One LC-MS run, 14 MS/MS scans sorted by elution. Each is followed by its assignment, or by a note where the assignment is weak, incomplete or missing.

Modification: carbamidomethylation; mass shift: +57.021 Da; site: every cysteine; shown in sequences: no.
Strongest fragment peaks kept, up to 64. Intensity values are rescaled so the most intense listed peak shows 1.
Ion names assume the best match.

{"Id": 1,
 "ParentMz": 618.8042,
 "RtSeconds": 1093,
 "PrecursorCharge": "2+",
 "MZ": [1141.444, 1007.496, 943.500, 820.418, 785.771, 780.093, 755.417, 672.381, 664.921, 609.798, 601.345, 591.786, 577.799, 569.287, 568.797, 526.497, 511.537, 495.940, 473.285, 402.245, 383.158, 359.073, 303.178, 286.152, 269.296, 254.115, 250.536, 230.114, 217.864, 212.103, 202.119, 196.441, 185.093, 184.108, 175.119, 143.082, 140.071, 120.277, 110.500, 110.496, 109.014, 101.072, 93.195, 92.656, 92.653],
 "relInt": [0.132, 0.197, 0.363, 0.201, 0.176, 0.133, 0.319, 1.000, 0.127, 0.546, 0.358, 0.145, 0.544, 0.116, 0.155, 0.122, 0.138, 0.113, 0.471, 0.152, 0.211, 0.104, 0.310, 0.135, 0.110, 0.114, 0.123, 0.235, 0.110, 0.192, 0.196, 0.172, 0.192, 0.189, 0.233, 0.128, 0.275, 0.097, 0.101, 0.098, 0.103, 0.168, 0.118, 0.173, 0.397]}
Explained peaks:
175.119 y1 +R
303.178 y2 +Q
402.245 y3 +V
473.285 y4 +A
601.345 y5 +Q
672.381 y6 +A
1007.496 y9 +STM(+15.99)
230.114 b2 +QT
286.152 y2-NH3
755.417 y7-CH4SO
943.500 y9-CH4SO
212.103 b2-H2O
101.072 a1
202.119 a2
609.798 parent-H2O++
Candidate peptides:
* QTSTM(+15.99)AQAVQR | 0.99
Mass error: +0.8 ppm | From protein: Envoplakin-like (LOC115575925, A0A671U1Y1) | Species: Sparus aurata | Precursor neutral mass: 1235.594 Da

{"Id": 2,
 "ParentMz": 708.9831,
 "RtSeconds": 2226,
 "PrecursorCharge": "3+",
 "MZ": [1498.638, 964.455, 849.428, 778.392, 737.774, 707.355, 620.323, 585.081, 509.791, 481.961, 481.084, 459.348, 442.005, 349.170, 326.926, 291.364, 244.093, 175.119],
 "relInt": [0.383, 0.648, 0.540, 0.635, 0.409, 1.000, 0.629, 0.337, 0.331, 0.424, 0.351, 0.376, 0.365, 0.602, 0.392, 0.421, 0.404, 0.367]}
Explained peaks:
349.170 y3 +SDK
620.323 y6 +GTL
707.355 y7 +S
778.392 y8 +A
849.428 y9 +A
964.455 y10 +D
244.093 NE internal
Candidate peptides:
* AAVCADTQTNEDAASGTLSDK | 0.90
Mass error: -0.1 ppm | From protein: Beta/gamma crystallin 'Greek key' domain-containing protein (A0A671WJC7) | Species: Sparus aurata | Precursor neutral mass: 2123.927 Da

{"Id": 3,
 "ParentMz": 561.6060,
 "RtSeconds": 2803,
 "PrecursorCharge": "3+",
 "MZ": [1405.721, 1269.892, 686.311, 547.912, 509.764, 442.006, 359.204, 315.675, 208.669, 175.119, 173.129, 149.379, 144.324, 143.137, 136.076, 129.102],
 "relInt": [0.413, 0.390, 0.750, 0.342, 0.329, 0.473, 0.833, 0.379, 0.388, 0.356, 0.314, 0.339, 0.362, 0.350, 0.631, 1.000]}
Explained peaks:
175.119 y1 +R
359.204 y3 +PS
686.311 y6 +PDD
136.076 imm Y
Candidate peptides:
* KYDLDFKSPDDPSR | 0.60
Precursor neutral mass: 1681.796 Da

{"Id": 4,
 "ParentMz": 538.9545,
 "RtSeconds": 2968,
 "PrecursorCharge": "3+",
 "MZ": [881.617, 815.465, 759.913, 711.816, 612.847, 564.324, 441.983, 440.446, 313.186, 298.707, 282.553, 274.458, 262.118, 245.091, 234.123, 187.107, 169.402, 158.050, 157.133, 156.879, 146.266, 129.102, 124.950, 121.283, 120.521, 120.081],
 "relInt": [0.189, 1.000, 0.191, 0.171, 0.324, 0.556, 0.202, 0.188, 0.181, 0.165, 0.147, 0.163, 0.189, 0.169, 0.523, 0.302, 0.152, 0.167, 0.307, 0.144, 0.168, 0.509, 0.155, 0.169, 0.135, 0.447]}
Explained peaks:
815.465 y7
564.324 y10++ +PSK
612.847 y11++ +P
262.118 b2 +NF
245.091 b2-NH3
234.123 a2
313.186 PSK internal
120.081 imm F
Candidate peptides:
* NFEPPSKPETLTVR | 0.90
Mass error: +0.2 ppm | Precursor neutral mass: 1613.842 Da

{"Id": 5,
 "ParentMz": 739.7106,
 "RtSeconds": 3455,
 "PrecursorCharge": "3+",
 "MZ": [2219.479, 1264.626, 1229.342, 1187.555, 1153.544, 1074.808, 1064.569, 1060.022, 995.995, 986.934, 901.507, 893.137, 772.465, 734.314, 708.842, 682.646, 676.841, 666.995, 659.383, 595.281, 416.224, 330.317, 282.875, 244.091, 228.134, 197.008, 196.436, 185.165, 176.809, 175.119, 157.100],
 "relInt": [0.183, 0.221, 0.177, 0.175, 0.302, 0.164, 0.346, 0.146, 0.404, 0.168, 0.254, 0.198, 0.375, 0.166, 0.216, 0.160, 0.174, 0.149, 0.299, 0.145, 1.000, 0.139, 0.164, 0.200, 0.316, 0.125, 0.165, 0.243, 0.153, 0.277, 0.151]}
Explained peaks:
175.119 y1 +R
659.383 y5
772.465 y6 +I
901.507 y7 +E
1064.569 y8 +Y
228.134 b2 +VQ
1153.544 b10
Candidate peptides:
* VQVERDPEAEYEIENLKR | 0.90
Mass error: +1.2 ppm | From protein: Periplakin (PPL, A0A671V0I1) | Species: Sparus aurata | Precursor neutral mass: 2216.110 Da

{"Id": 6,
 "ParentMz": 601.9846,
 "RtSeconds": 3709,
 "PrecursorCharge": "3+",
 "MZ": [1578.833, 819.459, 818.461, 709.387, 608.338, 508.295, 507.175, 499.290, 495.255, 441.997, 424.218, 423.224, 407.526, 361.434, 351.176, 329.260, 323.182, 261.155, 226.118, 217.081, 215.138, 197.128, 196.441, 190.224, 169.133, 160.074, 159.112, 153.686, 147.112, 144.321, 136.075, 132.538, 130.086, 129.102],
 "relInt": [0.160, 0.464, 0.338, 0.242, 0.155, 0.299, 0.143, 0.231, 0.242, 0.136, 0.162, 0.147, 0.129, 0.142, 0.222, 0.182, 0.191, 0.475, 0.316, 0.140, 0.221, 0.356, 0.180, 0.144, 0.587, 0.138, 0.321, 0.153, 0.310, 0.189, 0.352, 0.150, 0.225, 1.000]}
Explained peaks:
147.112 y1 +K
261.155 y2 +N
424.218 y3 +Y
495.255 y4 +A
608.338 y5 +L
709.387 y6 +T
351.176 b4
129.102 y1-H2O
130.086 y1-NH3
323.182 a4
136.075 imm Y
Candidate peptides:
* GGVHGPFKTDVTLAYNK | 0.90
Mass error: +0.2 ppm | From protein: Complement C1q-like protein 4 (LOC115589657, A0A671W0Q7) | Species: Sparus aurata | Precursor neutral mass: 1802.932 Da

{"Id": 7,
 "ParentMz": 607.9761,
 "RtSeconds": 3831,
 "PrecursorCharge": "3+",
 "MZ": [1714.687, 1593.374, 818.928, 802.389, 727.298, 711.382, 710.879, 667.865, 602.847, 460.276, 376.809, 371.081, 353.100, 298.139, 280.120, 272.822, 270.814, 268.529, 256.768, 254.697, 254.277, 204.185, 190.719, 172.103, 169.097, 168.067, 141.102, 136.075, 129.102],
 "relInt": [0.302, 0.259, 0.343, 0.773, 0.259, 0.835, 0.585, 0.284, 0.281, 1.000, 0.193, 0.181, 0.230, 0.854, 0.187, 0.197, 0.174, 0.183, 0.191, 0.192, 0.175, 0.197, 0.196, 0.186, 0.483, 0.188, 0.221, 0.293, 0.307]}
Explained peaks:
460.276 y7++
602.847 y10++ +VAD
710.879 y12++ +SE
711.382 y12++ iso1
Candidate peptides:
* EGSQSEVADTRLFQVR | 0.60
Precursor neutral mass: 1820.906 Da

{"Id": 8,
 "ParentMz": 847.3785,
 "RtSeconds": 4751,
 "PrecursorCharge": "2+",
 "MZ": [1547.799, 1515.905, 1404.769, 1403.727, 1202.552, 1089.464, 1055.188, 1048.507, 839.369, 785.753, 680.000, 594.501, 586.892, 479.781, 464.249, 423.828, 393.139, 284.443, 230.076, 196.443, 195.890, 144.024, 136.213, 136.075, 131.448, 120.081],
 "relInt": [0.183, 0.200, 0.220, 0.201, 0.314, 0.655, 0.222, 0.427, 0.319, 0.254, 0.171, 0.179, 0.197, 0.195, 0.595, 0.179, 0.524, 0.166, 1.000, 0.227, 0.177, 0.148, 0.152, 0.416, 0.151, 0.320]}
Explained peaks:
464.249 y4
839.369 y7 +TCN
1089.464 y9 +SY
1202.552 y10 +L
230.076 b2 +DN
393.139 b3 +Y
136.075 imm Y
Candidate peptides:
* DNYVLSYTCNPGYK | 0.90
Mass error: -1.7 ppm | From protein: Sushi domain-containing protein (A0A671VW49) | Species: Sparus aurata | Precursor neutral mass: 1692.742 Da

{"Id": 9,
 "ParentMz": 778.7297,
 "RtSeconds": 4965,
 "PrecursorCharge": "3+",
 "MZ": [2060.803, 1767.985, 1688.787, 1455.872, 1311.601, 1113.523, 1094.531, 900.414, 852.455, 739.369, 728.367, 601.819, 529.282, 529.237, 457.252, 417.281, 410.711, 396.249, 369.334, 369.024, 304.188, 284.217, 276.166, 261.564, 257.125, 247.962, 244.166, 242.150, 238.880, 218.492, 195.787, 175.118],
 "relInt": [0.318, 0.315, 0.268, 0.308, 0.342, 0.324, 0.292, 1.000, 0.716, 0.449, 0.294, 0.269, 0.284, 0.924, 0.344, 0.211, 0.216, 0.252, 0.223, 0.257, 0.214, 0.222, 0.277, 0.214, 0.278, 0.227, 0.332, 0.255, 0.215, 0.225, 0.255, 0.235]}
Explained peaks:
175.118 y1 +R
457.252 y4 +PQG
728.367 y7 +AAE
900.414 y9 +GD
1113.523 y11 +NV
529.237 b5
739.369 b7 +PL
852.455 b8 +I
242.150 IQ internal
257.125 QQ internal
Candidate peptides:
* RADADPLIQQLNVGDAAEPQGR | 0.90
Mass error: -2.2 ppm | Precursor neutral mass: 2333.167 Da

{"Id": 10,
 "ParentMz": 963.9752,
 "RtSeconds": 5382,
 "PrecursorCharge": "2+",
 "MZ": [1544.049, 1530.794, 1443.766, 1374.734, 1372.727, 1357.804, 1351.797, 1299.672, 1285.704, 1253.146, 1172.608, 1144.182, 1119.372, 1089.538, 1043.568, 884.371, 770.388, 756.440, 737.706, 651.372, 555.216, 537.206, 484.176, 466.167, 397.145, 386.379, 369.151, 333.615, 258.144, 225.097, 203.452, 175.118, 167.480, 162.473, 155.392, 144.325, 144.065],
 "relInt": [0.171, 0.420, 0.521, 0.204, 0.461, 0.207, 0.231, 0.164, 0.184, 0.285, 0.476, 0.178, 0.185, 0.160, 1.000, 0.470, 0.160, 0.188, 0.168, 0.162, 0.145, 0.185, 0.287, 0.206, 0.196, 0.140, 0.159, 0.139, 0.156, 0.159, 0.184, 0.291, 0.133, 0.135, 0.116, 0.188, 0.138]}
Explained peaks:
175.118 y1 +R
1043.568 y9
1172.608 y10 +E
1285.704 y11 +L
1372.727 y12 +S
1443.766 y13 +A
1530.794 y14 +S
397.145 b4
484.176 b5 +S
555.216 b6 +A
884.371 b9 +SLE
466.167 b5-H2O
537.206 b6-H2O
369.151 a4
225.097 HS internal
Candidate peptides:
* GSDHSASLEPSELTELVR | 0.90
Mass error: +1.5 ppm | From protein: N-acetylneuraminate-9-phosphate synthase (NANS, A0A671UX62) | Species: Sparus aurata | Precursor neutral mass: 1925.936 Da

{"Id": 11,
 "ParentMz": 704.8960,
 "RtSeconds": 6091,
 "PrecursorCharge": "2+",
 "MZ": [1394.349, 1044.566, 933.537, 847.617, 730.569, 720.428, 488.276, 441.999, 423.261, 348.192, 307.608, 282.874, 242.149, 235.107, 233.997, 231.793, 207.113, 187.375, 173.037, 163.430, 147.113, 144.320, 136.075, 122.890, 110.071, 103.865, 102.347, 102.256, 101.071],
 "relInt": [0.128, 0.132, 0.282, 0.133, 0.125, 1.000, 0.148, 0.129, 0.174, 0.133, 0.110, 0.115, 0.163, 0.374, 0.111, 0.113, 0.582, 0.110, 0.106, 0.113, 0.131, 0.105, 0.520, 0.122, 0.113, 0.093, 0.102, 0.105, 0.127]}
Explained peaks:
147.113 y1 +K
423.261 y3 +YL
720.428 y6 +PLS
933.537 y8 +NV
235.107 b2 +AY
348.192 b3 +L
1044.566 y9-NH3
207.113 a2
242.149 LQ internal
101.071 imm Q
136.075 imm Y
Candidate peptides:
* AYLQNVPLSYLK | 0.99
Mass error: +0.9 ppm | From protein: NADH dehydrogenase [ubiquinone] 1 alpha subcomplex subunit 10, mitochondrial (NDUFA10, A0A671Z3N4) | Species: Sparus aurata | Precursor neutral mass: 1407.777 Da

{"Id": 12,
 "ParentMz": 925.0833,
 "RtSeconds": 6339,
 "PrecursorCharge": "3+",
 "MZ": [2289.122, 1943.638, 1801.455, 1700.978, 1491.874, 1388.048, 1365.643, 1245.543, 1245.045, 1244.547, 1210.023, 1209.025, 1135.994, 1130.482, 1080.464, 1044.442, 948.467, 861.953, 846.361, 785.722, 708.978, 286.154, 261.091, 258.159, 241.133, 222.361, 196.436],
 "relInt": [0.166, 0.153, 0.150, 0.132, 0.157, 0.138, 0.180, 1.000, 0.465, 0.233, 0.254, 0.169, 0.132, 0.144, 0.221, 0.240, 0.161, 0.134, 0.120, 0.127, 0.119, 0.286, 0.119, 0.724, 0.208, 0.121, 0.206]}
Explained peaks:
948.467 y7
1209.025 y21++
1244.547 y22++ +A
286.154 b2 +WV
258.159 a2
1245.045 y22++ iso1
1245.543 y22++ iso2
Candidate peptides:
* WVAGTTAGGCMNNRDSFWTNPQFR | 0.60
Precursor neutral mass: 2772.228 Da

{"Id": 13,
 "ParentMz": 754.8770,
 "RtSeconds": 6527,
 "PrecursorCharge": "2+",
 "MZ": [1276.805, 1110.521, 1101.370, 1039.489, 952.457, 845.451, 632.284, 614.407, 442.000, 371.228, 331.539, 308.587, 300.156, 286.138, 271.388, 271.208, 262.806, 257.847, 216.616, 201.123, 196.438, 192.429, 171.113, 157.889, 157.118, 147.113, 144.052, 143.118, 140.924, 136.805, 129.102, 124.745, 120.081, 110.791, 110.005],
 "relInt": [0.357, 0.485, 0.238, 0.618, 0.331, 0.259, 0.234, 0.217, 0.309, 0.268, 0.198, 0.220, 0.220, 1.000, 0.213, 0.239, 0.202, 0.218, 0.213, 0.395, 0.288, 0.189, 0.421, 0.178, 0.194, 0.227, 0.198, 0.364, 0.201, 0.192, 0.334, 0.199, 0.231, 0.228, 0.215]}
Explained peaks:
147.113 y1 +K
952.457 y8
1039.489 y9 +S
1110.521 y10 +A
171.113 b2 +AV
286.138 b3 +D
129.102 y1-H2O
371.228 y3-H2O
143.118 a2
300.156 DIA internal
Candidate peptides:
* AVDIASGLDDYLEK | 0.90
Mass error: -0.8 ppm | From protein: D-arabinitol 2-dehydrogenase [ribulose-forming] (zgc:113054, A0A671XF61) | Species: Sparus aurata | Precursor neutral mass: 1507.739 Da

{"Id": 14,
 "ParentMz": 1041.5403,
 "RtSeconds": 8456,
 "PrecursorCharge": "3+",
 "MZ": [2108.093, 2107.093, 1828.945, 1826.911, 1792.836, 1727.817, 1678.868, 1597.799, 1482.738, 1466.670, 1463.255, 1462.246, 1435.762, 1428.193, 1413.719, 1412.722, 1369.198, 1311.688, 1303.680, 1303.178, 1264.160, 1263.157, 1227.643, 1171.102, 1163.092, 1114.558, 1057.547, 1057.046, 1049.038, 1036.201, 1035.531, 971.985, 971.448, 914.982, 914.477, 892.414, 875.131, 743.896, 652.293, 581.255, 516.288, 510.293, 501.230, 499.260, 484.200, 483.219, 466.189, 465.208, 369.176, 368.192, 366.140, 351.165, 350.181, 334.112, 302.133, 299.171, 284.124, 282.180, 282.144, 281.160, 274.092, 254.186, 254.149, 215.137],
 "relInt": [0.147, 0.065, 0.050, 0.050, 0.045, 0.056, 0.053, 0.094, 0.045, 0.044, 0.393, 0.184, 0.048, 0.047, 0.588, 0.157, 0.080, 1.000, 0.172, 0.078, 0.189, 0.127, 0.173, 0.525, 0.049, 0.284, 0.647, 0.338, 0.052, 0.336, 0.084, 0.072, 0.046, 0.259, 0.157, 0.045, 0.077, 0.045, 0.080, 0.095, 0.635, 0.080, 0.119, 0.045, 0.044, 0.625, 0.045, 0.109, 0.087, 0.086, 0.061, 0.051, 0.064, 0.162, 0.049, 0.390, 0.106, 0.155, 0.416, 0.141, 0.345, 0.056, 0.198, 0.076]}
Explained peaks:
516.288 y4
914.477 y15++
971.985 y16++ +D
1057.046 y18++ +GL
1114.558 y19++ +D
1171.102 y20++ +L
1227.643 y21++ +I
1263.157 y22++ +A
1311.688 y23++ +P
1369.198 y24++ +D
1412.722 y25++ +S
1462.246 y26++ +V
299.171 b3 +QAV
501.230 b5 +SD
499.260 y4-NH3
1303.178 y23-NH3++
281.160 b3-H2O
282.144 b3-NH3
368.192 b4-H2O
369.176 b4-NH3
483.219 b5-H2O
484.200 b5-NH3
581.255 b6-NH3
652.293 b7-NH3
1035.531 parent-H2O+++
215.137 LT internal
282.180 PAI internal
284.124 DPA internal
302.133 VSD internal
510.293 PAILD internal
914.982 y15++ iso1
1057.547 y18++ iso1
1303.680 y23-NH3++ iso1
Candidate peptides:
* QAVSDPAILDGLDLTEEERNVLIDNINR | 0.90
Mass error: +3.2 ppm | From protein: Eukaryotic translation initiation factor 2 subunit 1 (EIF2S1, A0A671U9T7) | Species: Sparus aurata | Precursor neutral mass: 3121.599 Da

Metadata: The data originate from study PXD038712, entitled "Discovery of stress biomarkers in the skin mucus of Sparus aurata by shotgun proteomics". Source organism: Sparus aurata. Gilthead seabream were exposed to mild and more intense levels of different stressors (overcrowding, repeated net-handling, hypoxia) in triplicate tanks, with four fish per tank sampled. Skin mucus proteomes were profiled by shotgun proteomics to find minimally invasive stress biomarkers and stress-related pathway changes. Sample conditions: material: skin mucus; treatment: hypoxia. The digest was prepared with trypsin. Data acquired on Q Exactive.